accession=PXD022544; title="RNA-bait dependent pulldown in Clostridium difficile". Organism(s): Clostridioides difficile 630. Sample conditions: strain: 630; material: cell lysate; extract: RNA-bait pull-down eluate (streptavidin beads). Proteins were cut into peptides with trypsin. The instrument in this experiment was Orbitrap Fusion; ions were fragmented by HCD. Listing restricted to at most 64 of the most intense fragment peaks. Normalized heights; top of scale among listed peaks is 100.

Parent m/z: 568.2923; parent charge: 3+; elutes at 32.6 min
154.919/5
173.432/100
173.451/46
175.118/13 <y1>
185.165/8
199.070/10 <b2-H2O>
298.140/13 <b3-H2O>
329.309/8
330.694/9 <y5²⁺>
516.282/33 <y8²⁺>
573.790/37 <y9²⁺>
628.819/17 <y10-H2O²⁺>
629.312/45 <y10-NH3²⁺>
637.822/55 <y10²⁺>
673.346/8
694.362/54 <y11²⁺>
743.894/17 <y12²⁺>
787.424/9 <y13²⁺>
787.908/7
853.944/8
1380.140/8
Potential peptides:
- ESVIQDEIERELSR | 0.99
Modified residues: none; Molecular formula: C70H119N21O28; Calculated monoisotopic mass: 1701.8533 Da; Share of listed intensity explained: 61%; Backbone bonds with an ion: 8 of 13; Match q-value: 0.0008; Protein: Transcription-repair-coupling factor (mfd, Q181A0); Position in protein: 810-823; Protein's organism: Clostridioides difficile